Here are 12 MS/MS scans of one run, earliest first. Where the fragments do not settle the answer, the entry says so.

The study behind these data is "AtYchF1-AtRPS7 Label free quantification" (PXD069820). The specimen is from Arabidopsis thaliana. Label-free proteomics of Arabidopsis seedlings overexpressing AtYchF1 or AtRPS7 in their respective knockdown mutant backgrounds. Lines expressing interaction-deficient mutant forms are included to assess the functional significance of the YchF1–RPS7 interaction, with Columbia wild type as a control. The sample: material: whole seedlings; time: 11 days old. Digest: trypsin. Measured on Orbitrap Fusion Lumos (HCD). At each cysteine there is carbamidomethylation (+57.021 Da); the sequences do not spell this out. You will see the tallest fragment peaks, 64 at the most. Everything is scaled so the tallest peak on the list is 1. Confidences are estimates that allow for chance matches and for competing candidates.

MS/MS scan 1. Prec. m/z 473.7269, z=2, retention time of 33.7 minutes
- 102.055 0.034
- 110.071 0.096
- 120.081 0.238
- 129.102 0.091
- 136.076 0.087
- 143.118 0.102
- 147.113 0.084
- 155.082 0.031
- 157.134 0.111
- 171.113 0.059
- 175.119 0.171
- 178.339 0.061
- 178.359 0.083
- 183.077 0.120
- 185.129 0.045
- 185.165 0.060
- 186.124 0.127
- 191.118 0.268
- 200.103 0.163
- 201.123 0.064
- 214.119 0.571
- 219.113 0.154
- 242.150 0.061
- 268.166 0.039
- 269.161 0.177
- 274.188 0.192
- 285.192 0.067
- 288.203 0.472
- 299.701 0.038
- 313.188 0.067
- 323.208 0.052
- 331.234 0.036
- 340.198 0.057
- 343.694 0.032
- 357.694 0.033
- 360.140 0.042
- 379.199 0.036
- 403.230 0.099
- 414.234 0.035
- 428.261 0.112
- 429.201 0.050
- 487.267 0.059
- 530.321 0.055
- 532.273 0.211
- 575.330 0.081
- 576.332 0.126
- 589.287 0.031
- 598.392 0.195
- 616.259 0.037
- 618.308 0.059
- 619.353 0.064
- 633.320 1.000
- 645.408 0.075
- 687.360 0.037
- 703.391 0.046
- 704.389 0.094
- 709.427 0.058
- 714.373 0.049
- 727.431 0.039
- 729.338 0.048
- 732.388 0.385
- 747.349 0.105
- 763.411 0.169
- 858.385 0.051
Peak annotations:
  269.161 y2 +HL
  340.198 y3 +A
  487.267 y4 +F
  618.308 y5 +M
  747.349 y6 +E
  200.103 b2 +AQ
  729.338 y6-H2O
  858.385 y7-NH3
  429.201 y7-H2O^2
  183.077 b2-NH3
  102.055 immonium E
  110.071 immonium H
  120.081 immonium F
Putative peptide: AQEMFAHL
Confidence in the match: very likely
Mods: none
Bonds covered: 5 of 7
Neutral mass: 945.439 Da

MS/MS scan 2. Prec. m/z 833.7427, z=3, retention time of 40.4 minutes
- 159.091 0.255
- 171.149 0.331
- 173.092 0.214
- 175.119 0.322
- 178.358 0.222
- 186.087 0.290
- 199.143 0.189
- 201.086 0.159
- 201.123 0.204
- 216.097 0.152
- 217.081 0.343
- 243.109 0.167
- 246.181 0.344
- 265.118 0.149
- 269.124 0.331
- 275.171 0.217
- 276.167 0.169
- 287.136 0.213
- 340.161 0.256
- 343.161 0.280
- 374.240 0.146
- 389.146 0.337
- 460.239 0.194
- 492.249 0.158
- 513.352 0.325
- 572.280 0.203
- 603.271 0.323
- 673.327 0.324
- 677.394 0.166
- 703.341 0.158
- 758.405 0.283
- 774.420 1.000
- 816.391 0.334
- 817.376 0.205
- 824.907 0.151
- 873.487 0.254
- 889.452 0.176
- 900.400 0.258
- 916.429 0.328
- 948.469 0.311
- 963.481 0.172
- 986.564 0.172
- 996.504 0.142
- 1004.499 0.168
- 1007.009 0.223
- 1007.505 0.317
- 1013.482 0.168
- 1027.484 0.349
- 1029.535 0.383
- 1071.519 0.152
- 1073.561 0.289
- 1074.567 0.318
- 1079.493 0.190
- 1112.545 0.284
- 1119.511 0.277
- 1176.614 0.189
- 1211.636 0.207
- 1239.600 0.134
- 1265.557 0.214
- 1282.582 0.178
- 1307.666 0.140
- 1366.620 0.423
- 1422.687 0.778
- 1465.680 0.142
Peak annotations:
  275.171 y3 +GAK
  374.240 y4 +V
  774.420 y8
  873.487 y9 +V
  986.564 y10 +L
  963.481 y19^2
  1007.009 y20^2 +S
  1071.519 y21^2 +E
  186.087 b2 +AN
  287.136 b3 +T
  201.123 y2-NH3
  1307.666 y13-H2O
  269.124 b3-H2O
  340.161 b4-H2O
  1007.505 y20^2 M+1
Putative peptide: ANTAESGEELTADSHLVPATMVGAK
Confidence in the match: very likely
Mods: none
Bonds covered: 10 of 24
Neutral mass: 2498.206 Da

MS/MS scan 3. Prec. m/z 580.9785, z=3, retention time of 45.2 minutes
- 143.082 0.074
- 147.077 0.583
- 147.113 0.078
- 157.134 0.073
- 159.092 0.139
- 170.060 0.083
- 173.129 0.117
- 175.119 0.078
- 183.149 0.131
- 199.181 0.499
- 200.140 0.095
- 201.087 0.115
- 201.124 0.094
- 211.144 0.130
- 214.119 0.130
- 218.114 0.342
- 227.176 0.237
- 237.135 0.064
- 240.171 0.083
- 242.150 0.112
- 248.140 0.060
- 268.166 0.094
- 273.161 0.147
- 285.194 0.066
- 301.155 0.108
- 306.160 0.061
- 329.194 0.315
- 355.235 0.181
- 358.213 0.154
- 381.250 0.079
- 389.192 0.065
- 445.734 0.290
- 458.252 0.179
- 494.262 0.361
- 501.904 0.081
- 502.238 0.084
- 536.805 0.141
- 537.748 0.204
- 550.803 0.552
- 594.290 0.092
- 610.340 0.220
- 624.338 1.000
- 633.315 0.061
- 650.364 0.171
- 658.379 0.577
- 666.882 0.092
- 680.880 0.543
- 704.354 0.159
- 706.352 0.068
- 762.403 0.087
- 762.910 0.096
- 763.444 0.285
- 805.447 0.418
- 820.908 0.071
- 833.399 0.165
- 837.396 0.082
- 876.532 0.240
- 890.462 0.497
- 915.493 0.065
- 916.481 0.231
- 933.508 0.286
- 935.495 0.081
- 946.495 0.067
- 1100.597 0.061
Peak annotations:
  147.077 y1 +Q
  218.114 y2 +A
  494.262 y4 +LY
  389.192 b9^2
  890.462 b10 +L
  445.734 b10^2
  1100.597 b12 +PI
  550.803 b12^2
  624.338 b13^2 +F
  680.880 b14^2 +L
  201.087 y2-NH3
  358.213 int. PIF
Putative peptide: GSGGGRPHALPIFLYAQ
Confidence in the match: very likely
Mods: none
Bonds covered: 7 of 16
Neutral mass: 1739.914 Da

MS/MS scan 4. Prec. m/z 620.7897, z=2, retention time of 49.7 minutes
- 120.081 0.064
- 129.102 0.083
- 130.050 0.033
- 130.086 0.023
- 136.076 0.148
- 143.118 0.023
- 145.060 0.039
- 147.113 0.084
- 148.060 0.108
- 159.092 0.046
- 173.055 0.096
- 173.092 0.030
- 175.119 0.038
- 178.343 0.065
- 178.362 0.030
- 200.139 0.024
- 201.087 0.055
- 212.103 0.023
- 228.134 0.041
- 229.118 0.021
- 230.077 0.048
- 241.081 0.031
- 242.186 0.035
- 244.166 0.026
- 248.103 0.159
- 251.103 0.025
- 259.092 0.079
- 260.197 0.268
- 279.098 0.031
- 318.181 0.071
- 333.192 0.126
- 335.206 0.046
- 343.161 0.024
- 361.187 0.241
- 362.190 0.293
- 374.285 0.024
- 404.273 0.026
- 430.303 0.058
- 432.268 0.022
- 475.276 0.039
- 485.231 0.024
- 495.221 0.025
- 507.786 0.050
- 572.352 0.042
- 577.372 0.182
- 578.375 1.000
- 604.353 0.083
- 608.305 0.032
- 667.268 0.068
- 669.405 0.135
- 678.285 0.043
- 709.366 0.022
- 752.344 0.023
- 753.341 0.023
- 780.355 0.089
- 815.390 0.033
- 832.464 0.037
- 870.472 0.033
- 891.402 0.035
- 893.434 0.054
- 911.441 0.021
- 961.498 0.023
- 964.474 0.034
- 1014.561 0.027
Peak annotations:
  148.060 y1 +E
  173.055 b1 +(carb)-E
  667.268 b5
  780.355 b6 +L
  893.434 b7 +L
  964.474 b8 +A
  130.050 y1-H2O
  259.092 y2-H2O
  145.060 a1
Putative peptide: (carb)-EIDEHLLAEE
Confidence in the match: toss-up
Neutral mass: 1239.565 Da

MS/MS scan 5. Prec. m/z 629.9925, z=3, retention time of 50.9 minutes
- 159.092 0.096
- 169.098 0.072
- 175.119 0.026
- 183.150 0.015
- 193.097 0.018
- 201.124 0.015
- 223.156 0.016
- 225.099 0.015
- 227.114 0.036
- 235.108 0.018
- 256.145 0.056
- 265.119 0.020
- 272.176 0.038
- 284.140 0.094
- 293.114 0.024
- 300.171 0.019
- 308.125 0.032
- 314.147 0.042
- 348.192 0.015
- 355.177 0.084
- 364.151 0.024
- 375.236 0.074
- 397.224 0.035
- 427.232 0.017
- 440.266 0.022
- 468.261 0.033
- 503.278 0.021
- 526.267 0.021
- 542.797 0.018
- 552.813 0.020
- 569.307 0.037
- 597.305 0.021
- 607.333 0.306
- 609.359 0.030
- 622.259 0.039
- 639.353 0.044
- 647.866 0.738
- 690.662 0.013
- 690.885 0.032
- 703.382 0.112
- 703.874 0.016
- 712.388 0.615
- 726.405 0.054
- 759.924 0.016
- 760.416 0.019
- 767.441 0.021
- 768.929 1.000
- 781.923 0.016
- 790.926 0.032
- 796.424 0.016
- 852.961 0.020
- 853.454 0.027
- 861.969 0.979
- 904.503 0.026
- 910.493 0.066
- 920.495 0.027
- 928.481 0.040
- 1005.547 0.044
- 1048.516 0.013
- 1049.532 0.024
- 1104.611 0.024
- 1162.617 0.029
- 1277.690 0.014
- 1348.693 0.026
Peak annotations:
  227.114 y2 +HA
  314.147 y3 +S
  427.232 y4 +I
  767.441 y7 +NLL
  904.503 y8 +H
  1005.547 y9 +T
  503.278 y9^2
  1104.611 y10 +V
  552.813 y10^2
  609.359 y11^2 +L
  690.885 y12^2 +Y
  726.405 y13^2 +A
  790.926 y14^2 +E
  308.125 b3 +SGY
  781.923 y14-H2O^2
Putative peptide: SGYEAYLVTHNLLISHA
Confidence in the match: very likely
Mods: none
Bonds covered: 11 of 16
Neutral mass: 1886.956 Da

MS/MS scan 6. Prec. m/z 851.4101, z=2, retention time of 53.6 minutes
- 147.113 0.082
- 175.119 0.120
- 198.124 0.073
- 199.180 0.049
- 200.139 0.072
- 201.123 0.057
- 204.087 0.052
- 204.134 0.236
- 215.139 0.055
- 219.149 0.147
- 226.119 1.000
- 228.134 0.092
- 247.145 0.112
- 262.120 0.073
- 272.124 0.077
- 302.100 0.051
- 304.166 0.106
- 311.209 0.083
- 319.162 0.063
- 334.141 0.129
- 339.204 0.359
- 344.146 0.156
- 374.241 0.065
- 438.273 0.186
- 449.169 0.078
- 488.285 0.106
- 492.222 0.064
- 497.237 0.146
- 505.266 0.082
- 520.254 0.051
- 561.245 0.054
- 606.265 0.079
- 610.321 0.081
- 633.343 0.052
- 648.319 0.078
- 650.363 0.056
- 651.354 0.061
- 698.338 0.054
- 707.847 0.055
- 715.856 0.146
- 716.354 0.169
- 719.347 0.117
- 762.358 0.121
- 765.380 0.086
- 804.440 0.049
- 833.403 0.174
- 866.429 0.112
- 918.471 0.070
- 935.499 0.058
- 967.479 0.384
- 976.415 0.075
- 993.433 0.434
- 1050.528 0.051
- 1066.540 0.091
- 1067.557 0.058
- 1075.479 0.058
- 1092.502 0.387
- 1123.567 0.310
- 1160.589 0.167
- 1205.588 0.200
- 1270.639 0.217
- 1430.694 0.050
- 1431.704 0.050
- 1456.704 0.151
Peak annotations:
  147.113 y1 +K
  204.134 y2 +G
  374.241 y4 +GL
  488.285 y5 +N
  648.319 y6 +C
  762.358 y7 +N
  833.403 y8 +A
  993.433 y9 +C
  1092.502 y10 +V
  1205.588 y11 +I
  1430.694 y13 +PQ
  715.856 y13^2
  272.124 b2 +(carb)-DL
  497.237 b4 +PQ
  610.321 b5 +I
  976.415 y9-NH3
  1075.479 y10-NH3
  228.134 int. GLG
  339.204 int. LPQ
  438.273 int. PQIV
  716.354 y13^2 M+1
  1431.704 y13 M+1
Putative peptide: (carb)-DLPQIVCANCNGLGK
Confidence in the match: very likely
Mods: carbamylation on the N-terminus
Bonds covered: 11 of 14
Neutral mass: 1700.806 Da

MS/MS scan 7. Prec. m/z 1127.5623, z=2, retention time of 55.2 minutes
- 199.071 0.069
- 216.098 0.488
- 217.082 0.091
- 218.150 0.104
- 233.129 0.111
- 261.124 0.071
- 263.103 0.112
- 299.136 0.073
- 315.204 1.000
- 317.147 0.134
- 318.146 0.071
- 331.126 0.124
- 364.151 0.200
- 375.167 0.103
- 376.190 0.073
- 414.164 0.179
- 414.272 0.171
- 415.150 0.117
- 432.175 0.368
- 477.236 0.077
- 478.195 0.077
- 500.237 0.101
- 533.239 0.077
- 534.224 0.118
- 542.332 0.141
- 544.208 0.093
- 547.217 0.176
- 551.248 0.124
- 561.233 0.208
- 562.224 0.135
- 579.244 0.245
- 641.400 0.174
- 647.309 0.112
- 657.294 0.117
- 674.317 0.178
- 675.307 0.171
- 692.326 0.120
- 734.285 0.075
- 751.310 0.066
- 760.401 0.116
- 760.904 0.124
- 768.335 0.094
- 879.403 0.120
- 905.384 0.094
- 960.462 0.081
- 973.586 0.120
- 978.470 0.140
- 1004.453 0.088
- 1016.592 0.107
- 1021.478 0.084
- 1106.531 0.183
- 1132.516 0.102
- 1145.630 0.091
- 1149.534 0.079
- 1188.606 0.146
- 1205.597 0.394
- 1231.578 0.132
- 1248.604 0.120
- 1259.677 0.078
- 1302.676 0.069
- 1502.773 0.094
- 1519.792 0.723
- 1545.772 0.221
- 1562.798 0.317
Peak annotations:
  218.150 y2 +AK
  315.204 y3 +P
  414.272 y4 +V
  542.332 y5 +Q
  641.400 y6 +V
  1016.592 y9 +GFK(carb)
  1302.676 y12 +NGD
  1562.798 y14 +PY
  216.098 b2 +TN
  317.147 b3 +T
  432.175 b4 +D
  579.244 b5 +F
  692.326 b6 +L
  1545.772 y14-NH3
  199.071 b2-NH3
  299.136 b3-H2O
  414.164 b4-H2O
  415.150 b4-NH3
  561.233 b5-H2O
  674.317 b6-H2O
  675.307 b6-NH3
  551.248 a5
  217.082 int. TD
  233.129 int. PY-CO
  261.124 int. PY
  263.103 int. DF
  331.126 int. NTD
  364.151 int. TDF
  375.167 int. PYN
  376.190 int. DFL
  477.236 int. TDFL
  478.195 int. NTDF
  547.217 int. PYNGD
Putative peptide: TNTDFLPYNGDGFK(carb)VQVPAK
Confidence in the match: likely
Neutral mass: 2253.110 Da

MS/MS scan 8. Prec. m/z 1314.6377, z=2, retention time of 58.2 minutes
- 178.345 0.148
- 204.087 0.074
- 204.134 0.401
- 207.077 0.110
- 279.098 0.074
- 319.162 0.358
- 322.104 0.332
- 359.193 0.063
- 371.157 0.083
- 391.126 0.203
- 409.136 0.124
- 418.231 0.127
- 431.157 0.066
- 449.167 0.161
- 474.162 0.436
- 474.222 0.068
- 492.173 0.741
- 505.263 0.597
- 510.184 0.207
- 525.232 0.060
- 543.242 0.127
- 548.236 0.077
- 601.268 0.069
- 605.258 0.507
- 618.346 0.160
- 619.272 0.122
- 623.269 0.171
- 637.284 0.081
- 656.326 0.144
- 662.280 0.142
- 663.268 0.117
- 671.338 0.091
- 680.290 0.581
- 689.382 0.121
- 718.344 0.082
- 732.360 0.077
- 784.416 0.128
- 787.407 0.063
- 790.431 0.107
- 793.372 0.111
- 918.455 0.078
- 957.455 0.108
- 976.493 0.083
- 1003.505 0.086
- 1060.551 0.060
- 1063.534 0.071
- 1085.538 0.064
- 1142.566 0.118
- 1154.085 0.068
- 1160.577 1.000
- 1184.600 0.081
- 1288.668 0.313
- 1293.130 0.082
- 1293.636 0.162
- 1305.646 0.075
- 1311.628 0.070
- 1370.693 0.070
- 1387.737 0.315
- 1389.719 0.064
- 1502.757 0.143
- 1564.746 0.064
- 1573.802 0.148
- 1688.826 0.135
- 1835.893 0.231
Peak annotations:
  204.134 y2 +GK
  319.162 y3 +D
  418.231 y4 +V
  505.263 y5 +S
  618.346 y6 +I
  689.382 y7 +A
  790.431 y8 +T
  976.493 y10 +GE
  1063.534 y11 +S
  1160.577 y12 +P
  1288.668 y13 +K
  1387.737 y14 +V
  1502.757 y15 +D
  1573.802 y16 +A
  787.407 y16^2
  1688.826 y17 +D
  1835.893 y18 +F
  918.455 y18^2
  1003.505 y20^2 +GI
  1154.085 y23^2 +STL
  207.077 b1 +(carb)-Y
  322.104 b2 +D
  409.136 b3 +S
  510.184 b4 +T
  623.269 b5 +L
  680.290 b6 +G
  793.372 b7 +I
  1142.566 y12-H2O
  391.126 b3-H2O
  492.173 b4-H2O
  605.258 b5-H2O
  662.280 b6-H2O
  1305.646 prec-H2O^2
  359.193 int. STLG
  371.157 int. PSGE
  449.167 int. FDAD
  543.242 int. PSGETA
Putative peptide: (carb)-YDSTLGIFDADVKPSGETAISVDGK
Confidence in the match: very likely
Mods: carbamylation on the N-terminus
Bonds covered: 22 of 24
Neutral mass: 2627.261 Da

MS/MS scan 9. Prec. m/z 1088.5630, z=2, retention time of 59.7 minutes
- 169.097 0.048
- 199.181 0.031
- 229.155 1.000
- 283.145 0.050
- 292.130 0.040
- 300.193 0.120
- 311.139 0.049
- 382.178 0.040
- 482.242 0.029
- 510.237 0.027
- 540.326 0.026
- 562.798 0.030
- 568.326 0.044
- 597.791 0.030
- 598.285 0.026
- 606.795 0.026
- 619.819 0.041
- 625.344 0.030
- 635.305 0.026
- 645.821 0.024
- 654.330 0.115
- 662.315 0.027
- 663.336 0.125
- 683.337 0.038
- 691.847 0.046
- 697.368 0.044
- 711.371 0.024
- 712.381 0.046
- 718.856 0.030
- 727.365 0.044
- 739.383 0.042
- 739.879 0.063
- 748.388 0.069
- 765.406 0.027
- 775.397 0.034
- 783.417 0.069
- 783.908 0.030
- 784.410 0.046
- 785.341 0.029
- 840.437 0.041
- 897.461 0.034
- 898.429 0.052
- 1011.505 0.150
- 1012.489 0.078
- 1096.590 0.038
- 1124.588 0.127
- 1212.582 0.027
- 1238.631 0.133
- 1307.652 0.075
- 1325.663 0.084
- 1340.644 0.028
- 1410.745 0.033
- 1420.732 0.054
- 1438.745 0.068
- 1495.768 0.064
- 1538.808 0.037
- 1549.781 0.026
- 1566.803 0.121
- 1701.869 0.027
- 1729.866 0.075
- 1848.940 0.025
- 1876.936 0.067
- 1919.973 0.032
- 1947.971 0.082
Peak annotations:
  229.155 y2 +PL
  300.193 y3 +A
  568.326 b5
  625.344 b6 +G
  712.381 b7 +S
  783.417 b8 +A
  840.437 b9 +G
  897.461 b10 +G
  1011.505 b11 +N
  1124.588 b12 +L
  562.798 b12^2
  1238.631 b13 +N
  619.819 b13^2
  1325.663 b14 +S
  663.336 b14^2
  1438.745 b15 +L
  1495.768 b16 +G
  748.388 b16^2
  1566.803 b17 +A
  783.908 b17^2
  1729.866 b18 +Y
  1876.936 b19 +F
  1947.971 b20 +A
  765.406 b8-H2O
  1307.652 b14-H2O
  654.330 b14-H2O^2
  1420.732 b15-H2O
  711.371 b15-NH3^2
  739.383 b16-H2O^2
  739.879 b16-NH3^2
  1549.781 b17-NH3
  775.397 b17-NH3^2
  199.181 a2
  1096.590 a12
  1410.745 a15
  1538.808 a17
  1701.869 a18
  1848.940 a19
  1919.973 a20
  169.097 int. AP
  283.145 int. YF-CO
  292.130 int. GAY
  311.139 int. YF
  382.178 int. AYF
  784.410 b17^2 M+1
Putative peptide: IIGFHGSAGGNLNSLGAYFAPL
Confidence in the match: near certain
Mods: none
Bonds covered: 16 of 21
Neutral mass: 2175.111 Da

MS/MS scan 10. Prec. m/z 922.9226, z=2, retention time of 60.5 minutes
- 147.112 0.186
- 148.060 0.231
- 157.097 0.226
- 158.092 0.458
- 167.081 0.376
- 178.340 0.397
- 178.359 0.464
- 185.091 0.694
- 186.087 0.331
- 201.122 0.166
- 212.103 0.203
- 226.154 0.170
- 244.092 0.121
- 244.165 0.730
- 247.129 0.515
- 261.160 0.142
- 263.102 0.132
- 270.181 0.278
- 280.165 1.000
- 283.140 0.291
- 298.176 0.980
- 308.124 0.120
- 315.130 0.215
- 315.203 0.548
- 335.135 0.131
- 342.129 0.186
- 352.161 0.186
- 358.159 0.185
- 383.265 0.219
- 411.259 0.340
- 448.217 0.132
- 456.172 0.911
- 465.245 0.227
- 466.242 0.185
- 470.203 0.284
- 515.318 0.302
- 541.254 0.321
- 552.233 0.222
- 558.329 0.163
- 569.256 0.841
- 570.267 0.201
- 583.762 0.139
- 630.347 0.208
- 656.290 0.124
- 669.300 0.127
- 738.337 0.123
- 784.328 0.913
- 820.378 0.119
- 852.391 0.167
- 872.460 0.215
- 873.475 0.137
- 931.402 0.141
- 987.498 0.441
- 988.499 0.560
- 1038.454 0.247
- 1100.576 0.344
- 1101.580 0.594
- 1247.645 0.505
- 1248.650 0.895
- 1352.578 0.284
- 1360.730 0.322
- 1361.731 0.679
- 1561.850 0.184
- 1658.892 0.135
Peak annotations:
  148.060 y1 +E
  247.129 y2 +V
  212.103 b2 +NP
  456.172 b4 +ED
  569.256 b5 +I
  852.391 b7 +PW
  1038.454 b9 +GE
  1352.578 b13
  552.233 b5-NH3
Putative peptide: NPEDIPWGEAGADFVVE
Confidence in the match: near certain
Mods: none
Bonds covered: 8 of 16
Neutral mass: 1843.831 Da

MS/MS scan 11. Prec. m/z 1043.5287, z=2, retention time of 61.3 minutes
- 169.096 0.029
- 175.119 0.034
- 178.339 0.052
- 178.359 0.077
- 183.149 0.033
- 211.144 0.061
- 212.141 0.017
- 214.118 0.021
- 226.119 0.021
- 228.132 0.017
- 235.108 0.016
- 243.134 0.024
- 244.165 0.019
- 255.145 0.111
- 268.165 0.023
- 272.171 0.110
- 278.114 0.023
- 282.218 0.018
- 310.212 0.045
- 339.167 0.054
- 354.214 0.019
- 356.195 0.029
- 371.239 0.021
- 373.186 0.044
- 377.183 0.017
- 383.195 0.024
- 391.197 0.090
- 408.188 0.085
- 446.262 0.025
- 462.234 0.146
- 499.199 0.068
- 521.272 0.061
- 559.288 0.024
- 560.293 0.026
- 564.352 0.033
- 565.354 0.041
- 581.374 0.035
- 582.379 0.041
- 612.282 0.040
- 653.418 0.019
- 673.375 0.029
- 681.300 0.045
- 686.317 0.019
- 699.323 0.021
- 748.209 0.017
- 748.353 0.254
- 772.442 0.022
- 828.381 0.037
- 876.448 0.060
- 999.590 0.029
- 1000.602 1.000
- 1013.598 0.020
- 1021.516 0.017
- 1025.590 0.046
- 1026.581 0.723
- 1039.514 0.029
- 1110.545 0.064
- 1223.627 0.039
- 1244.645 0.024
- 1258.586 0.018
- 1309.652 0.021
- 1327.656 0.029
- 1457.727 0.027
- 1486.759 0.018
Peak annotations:
  748.353 y7
  876.448 y8 +K
  1039.514 y9 +Y
  1110.545 y10 +A
  1223.627 y11 +I
  1457.727 y13 +SF
  228.132 b2 +QV
  356.195 b3 +Q
  1021.516 y9-H2O
  339.167 b3-NH3
  499.199 b4-NH3
  612.282 b5-NH3
  699.323 b6-NH3
Putative peptide: QVQCISFIAYKPPSFTEA
Confidence in the match: very likely
Mods: only the fixed ones
Bonds covered: 8 of 17
Neutral mass: 2085.043 Da

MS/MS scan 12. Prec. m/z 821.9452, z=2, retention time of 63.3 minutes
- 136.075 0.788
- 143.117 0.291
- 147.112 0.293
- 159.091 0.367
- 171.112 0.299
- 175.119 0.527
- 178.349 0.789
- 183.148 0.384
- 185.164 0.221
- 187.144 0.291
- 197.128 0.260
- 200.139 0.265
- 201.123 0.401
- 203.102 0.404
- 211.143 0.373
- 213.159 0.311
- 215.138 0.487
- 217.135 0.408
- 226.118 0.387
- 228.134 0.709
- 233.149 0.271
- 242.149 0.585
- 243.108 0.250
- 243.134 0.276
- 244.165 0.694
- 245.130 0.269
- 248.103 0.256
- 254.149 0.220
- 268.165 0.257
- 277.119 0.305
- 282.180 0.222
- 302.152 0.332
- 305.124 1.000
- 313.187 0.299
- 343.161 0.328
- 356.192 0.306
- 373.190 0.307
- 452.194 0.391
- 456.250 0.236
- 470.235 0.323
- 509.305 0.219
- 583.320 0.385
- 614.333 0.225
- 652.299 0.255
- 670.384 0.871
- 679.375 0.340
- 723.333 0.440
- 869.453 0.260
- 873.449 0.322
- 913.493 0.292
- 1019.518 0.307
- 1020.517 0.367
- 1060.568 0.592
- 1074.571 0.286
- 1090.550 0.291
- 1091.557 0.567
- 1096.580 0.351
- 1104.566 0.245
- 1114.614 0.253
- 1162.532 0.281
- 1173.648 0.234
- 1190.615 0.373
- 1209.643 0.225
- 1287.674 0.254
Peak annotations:
  147.112 y1 +K
  244.165 y2 +P
  913.493 y8
  1060.568 y9 +F
  1173.648 y10 +L
  228.134 b2 +(carb)-AI
  356.192 b3 +Q
  470.235 b4 +N
  583.320 b5 +L
  200.139 a2
Putative peptide: (carb)-AIQNLFEEGIQLPK
Confidence in the match: very likely
Mods: carbamylation on the N-terminus
Bonds covered: 7 of 13
Neutral mass: 1641.876 Da